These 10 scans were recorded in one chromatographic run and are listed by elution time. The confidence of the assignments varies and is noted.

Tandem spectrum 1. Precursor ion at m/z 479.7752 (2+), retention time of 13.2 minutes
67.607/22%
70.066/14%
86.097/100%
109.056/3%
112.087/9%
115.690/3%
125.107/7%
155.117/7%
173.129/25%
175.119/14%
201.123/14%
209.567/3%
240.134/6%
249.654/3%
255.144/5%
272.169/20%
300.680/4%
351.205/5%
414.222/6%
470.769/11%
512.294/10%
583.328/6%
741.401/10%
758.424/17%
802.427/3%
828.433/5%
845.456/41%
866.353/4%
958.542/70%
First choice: LSGTATRPR, secure, 99%
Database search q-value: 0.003; Protein's organism: Priestia megaterium; Precursor neutral mass: 957.536 Da
Annotation:
  70.066 Imm-P
  86.097 Imm-L/I
  112.087 Imm-R-NH3
  173.129 a2+
  175.119 y1+
  201.123 b2+
  240.134 b3-H2O+
  255.144 y2-NH3+
  272.169 y2+
  300.680 y5++
  351.205 y6++
  414.222 y8-H2O++
  470.769 precursor-H2O++
  512.294 y4-NH3+
  583.328 y5-NH3+
  741.401 y7-NH3+
  758.424 y7+
  828.433 y8-NH3+
  845.456 y8+
  958.542 precursor+

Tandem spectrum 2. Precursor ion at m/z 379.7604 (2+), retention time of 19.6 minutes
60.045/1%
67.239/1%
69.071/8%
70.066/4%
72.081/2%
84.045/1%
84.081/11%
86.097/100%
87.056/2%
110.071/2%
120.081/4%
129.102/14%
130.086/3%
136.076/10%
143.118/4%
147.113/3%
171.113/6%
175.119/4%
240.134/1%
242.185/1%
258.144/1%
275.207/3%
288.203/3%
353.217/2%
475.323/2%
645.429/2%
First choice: IGLSIKK, uncertain, 60% or LGISKIK, uncertain, 40%
More than one peptide fits the precursor and some of the fragments.
Precursor neutral mass: 757.506 Da
Annotation, taking the likeliest candidate:
  60.045 Imm-S
  84.081 Imm-K-NH3
  86.097 Imm-L/I
  129.102 y1-H2O+
  130.086 y1-NH3+
  143.118 a2+
  147.113 y1+
  171.113 b2+
  240.134 GLS-H2O internal
  242.185 IK internal
  258.144 GLS internal
  275.207 y2+
  353.217 b4-H2O+
  475.323 y4+
  645.429 y6+

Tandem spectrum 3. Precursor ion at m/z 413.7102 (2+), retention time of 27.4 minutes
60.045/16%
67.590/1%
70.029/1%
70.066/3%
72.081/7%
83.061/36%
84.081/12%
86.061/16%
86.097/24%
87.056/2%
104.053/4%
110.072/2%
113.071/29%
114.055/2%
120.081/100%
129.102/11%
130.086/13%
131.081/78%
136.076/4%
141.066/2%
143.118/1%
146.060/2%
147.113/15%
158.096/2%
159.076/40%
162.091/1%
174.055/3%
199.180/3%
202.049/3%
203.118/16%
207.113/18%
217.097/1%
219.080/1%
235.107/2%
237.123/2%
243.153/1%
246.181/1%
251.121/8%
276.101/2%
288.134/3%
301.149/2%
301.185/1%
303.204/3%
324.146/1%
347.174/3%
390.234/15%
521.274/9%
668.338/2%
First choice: ASFMSGVK, secure, 99%
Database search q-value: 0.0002; Protein's organism: Priestia megaterium; Precursor neutral mass: 825.406 Da
Annotation:
  60.045 Imm-S
  72.081 Imm-V
  84.081 Imm-K-NH3
  104.053 Imm-M
  120.081 Imm-F
  129.102 y1-H2O+
  130.086 y1-NH3+
  131.081 a2+
  141.066 b2-H2O+
  147.113 y1+
  159.076 b2+
  207.113 SF-CO internal
  217.097 SF-H2O internal
  219.080 MS internal
  235.107 SF internal
  246.181 y2+
  276.101 MSG internal
  288.134 b3-H2O+
  303.204 y3+
  390.234 y4+
  521.274 y5+
  668.338 y6+

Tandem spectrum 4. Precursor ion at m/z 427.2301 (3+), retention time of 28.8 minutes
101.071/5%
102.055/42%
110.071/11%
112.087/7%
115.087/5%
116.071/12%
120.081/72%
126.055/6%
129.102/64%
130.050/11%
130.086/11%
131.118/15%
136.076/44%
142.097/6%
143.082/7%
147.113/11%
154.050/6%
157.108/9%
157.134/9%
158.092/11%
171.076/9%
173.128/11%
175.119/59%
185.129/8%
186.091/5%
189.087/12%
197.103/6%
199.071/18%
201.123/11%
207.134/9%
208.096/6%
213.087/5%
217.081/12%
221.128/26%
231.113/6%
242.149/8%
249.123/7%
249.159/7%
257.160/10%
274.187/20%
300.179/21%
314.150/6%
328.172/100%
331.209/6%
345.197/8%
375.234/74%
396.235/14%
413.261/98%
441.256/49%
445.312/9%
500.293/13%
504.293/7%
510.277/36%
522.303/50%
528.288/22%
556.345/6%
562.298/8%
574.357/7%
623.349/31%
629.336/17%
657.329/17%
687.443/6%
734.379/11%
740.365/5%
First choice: RGGGISETFTVR, secure, 99%
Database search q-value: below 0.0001; Protein's organism: Priestia megaterium; Precursor neutral mass: 1278.668 Da
Annotation:
  102.055 Imm-E
  112.087 Imm-R-NH3
  120.081 Imm-F
  157.108 y1-H2O+
  158.092 y1-NH3+
  173.128 IS-CO internal
  175.119 y1+
  189.087 SE-CO internal
  197.103 b2-NH3+
  199.071 SE-H2O internal
  201.123 IS internal
  217.081 SE internal
  221.128 TF-CO internal
  231.113 TF-H2O internal
  249.123 TF internal
  257.160 y2-NH3+
  274.187 y2+
  300.179 a4+
  328.172 b4+
  375.234 y3+
  413.261 a5+
  441.256 b5+
  500.293 a6+
  504.293 y4-H2O+
  510.277 b6-H2O+
  522.303 y4+
  528.288 b6+
  623.349 y5+
  629.336 a7+
  657.329 b7+
  734.379 y6-H2O+
  740.365 b8-H2O+

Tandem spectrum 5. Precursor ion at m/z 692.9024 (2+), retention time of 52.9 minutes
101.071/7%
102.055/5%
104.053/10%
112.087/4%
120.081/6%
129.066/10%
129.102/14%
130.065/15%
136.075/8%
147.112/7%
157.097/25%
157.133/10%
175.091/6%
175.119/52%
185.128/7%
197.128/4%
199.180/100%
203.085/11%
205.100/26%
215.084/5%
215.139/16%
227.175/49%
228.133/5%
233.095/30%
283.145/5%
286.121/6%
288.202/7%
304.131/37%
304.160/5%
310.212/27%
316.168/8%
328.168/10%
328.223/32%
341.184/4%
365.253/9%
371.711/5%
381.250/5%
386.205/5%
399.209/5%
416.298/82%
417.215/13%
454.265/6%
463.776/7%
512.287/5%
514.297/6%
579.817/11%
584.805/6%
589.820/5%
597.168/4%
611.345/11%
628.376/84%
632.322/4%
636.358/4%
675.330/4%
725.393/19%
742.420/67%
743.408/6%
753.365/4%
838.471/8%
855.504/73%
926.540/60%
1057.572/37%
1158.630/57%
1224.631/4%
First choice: ILTMAINPDKIR, secure, 99%
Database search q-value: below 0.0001; Protein's organism: Priestia megaterium; Precursor neutral mass: 1383.790 Da
Annotation:
  104.053 Imm-M
  112.087 Imm-R-NH3
  157.133 AI-CO internal
  175.091 MA-CO internal
  175.119 y1+
  185.128 AI internal
  197.128 LT-H2O internal
  199.180 a2+
  203.085 MA internal
  205.100 TM-CO internal
  215.084 TM-H2O internal
  215.139 LT internal
  227.175 b2+
  228.133 IN internal
  233.095 TM internal
  286.121 TMA-H2O internal
  288.202 y2+
  304.131 TMA internal
  310.212 b3-H2O+
  316.168 MAI internal
  328.223 b3+
  341.184 PDK internal
  371.711 y6++
  416.298 y3+
  417.215 LTMA internal
  454.265 PDKI internal
  463.776 y8++
  512.287 b5-H2O+
  514.297 y4-NH3+
  579.817 y10++
  611.345 y5-NH3+
  628.376 y5+
  636.358 y11++
  725.393 y6-NH3+
  742.420 y6+
  838.471 y7-NH3+
  855.504 y7+
  926.540 y8+
  1057.572 y9+
  1158.630 y10+

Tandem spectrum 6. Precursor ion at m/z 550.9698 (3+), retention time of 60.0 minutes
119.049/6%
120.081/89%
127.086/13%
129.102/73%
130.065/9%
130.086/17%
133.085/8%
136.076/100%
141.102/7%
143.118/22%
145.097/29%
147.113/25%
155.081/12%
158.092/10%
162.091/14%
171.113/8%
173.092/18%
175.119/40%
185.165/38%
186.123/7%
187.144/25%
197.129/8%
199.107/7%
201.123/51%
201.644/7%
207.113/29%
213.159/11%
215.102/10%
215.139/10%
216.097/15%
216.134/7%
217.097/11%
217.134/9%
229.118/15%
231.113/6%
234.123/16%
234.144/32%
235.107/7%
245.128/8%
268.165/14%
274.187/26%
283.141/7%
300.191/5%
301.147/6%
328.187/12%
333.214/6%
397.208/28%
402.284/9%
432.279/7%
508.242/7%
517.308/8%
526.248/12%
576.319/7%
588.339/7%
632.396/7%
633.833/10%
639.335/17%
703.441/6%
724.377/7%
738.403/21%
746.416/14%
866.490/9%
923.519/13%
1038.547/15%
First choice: ATLVDIDGKVIEYSK, secure, 99%
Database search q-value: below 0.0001; Protein's organism: Priestia megaterium; Precursor neutral mass: 1649.888 Da
Annotation:
  129.102 y1-H2O+
  130.086 y1-NH3+
  136.076 Imm-Y
  145.097 a2+
  147.113 y1+
  155.081 b2-H2O+
  173.092 b2+
  199.107 y3++
  216.134 y2-H2O+
  234.144 y2+
  268.165 b3-H2O+
  328.187 LVD internal
  397.208 y3+
  508.242 y4-H2O+
  526.248 y4+
  576.319 y10++
  633.833 y11++
  639.335 y5+
  738.403 y6+
  866.490 y7+
  923.519 y8+
  1038.547 y9+

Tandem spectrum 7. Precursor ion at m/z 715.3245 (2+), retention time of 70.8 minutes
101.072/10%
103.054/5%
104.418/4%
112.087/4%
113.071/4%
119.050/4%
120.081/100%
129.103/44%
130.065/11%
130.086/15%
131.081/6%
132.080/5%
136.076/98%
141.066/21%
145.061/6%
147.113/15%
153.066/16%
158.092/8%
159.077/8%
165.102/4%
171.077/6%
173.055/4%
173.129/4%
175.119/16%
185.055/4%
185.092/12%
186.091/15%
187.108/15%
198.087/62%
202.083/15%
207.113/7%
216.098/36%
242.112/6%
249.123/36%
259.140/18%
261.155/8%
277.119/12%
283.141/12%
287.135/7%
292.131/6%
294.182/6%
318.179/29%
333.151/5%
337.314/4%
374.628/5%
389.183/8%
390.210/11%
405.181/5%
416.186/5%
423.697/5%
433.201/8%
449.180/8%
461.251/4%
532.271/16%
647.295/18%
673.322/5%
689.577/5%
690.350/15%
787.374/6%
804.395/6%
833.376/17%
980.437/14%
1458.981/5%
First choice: ASGAYFWDVDGNK, secure, 99%
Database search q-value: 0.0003; Protein's organism: Priestia megaterium; Precursor neutral mass: 1428.634 Da
Annotation:
  120.081 Imm-F
  129.103 y1-H2O+
  130.086 y1-NH3+
  131.081 a2+
  136.076 Imm-Y
  141.066 b2-H2O+
  145.061 SG internal
  147.113 y1+
  159.077 b2+
  173.055 DG internal
  198.087 b3-H2O+
  216.098 b3+
  259.140 a4+
  261.155 y2+
  287.135 b4+
  292.131 GAY internal
  318.179 y3+
  433.201 y4+
  449.180 FWD internal
  532.271 y5+
  647.295 y6+
  833.376 y7+
  980.437 y8+

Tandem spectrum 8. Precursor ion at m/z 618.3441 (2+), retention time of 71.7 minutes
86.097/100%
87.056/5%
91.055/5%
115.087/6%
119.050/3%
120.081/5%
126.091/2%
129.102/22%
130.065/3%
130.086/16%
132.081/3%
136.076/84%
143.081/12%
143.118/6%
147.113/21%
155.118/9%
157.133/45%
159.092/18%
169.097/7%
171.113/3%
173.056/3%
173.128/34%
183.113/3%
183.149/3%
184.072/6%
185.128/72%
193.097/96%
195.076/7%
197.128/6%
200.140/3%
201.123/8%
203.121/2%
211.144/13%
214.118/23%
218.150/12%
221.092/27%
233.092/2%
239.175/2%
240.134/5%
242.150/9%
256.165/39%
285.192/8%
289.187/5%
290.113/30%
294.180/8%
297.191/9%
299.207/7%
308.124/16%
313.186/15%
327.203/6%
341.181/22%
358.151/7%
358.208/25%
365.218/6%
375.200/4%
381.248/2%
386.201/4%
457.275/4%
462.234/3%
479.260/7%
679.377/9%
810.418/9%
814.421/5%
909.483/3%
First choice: IAAAVMSINAFK, secure, 99%
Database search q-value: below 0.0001; Protein's organism: Priestia megaterium; Precursor neutral mass: 1234.674 Da
Annotation:
  86.097 Imm-L/I
  87.056 Imm-N
  120.081 Imm-F
  129.102 y1-H2O+
  130.086 y1-NH3+
  147.113 y1+
  157.133 a2+
  185.128 b2+
  214.118 AAA internal
  242.150 AAV internal
  256.165 b3+
  294.180 y2+
  299.207 a4+
  313.186 AAAV internal
  327.203 b4+
  365.218 y3+
  386.201 SINA internal
  462.234 y4-NH3+
  479.260 y4+
  679.377 y6+
  810.418 y7+
  909.483 y8+

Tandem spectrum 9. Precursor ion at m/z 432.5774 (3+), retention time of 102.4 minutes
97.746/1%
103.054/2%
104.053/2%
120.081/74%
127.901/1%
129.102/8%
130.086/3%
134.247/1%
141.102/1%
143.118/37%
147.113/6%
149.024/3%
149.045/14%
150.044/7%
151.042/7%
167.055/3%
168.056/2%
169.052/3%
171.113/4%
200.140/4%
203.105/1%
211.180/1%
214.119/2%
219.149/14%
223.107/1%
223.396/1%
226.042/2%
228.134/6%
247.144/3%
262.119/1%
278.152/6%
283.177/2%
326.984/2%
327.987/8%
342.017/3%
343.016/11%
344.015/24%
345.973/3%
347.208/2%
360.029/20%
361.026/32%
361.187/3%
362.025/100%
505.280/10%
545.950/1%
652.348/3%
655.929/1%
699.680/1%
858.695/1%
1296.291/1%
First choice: GIFVNIFGGIMK, probable, 90%
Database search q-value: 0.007; Protein's organism: Priestia megaterium; Precursor neutral mass: 1294.710 Da
Annotation:
  104.053 Imm-M
  120.081 Imm-F
  129.102 y1-H2O+
  130.086 y1-NH3+
  143.118 a2+
  147.113 y1+
  171.113 b2+
  228.134 GGI internal
  262.119 FGG internal
  278.152 y2+
  361.187 FVN internal
  505.280 y5+
  652.348 y6+

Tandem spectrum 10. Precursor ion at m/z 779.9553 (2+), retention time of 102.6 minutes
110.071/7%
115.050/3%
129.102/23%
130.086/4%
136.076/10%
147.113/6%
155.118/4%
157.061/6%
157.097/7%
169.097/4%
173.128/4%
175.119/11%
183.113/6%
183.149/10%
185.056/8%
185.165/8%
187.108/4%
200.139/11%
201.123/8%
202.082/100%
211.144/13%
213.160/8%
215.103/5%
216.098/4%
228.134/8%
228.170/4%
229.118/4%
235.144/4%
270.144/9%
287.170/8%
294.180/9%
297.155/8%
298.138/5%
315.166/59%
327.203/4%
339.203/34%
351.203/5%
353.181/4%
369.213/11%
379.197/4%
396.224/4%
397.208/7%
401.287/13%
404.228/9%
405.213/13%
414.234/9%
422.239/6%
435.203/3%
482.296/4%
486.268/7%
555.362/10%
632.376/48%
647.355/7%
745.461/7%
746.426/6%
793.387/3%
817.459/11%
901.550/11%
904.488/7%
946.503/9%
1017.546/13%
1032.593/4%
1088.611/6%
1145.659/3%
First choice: SNLVLMGVLPLQFK, secure, 99%
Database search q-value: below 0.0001; Protein's organism: Priestia megaterium; Precursor neutral mass: 1557.896 Da
Annotation:
  129.102 y1-H2O+
  130.086 y1-NH3+
  147.113 y1+
  157.097 GV internal
  183.149 LP-CO internal
  185.056 b2-NH3+
  185.165 LV-CO internal
  200.139 NL-CO internal
  202.082 b2+
  211.144 LP internal
  213.160 LV internal
  228.134 NL internal
  287.170 a3+
  294.180 y2+
  297.155 b3-H2O+
  298.138 b3-NH3+
  315.166 b3+
  327.203 NLV internal
  339.203 PLQ internal
  396.224 b4-H2O+
  397.208 b4-NH3+
  404.228 y3-H2O+
  405.213 y3-NH3+
  414.234 b4+
  422.239 y3+
  486.268 PLQF internal
  632.376 y5+
  745.461 y6+
  901.550 y8+
  1032.593 y9+
Further peaks fit a co-eluting peptide: VDLSQAEAVMDLIR (2+, m/z 780.41): y1+ 175.119, b2+ 215.103, y3+ 401.287, y5+ 647.355, y6+ 746.426, y7+ 817.459, y8+ 946.503, y9+ 1017.546

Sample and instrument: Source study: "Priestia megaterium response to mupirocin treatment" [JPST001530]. Organism(s): Priestia megaterium NBRC 15308 = ATCC 14581. Proteomic analysis of Priestia megaterium cells on a Q Exactive mass spectrometer. Conditions of this sample: strain: NBRC 15308 (ATCC 14581). The digestion used trypsin. Spectra from Q Exactive.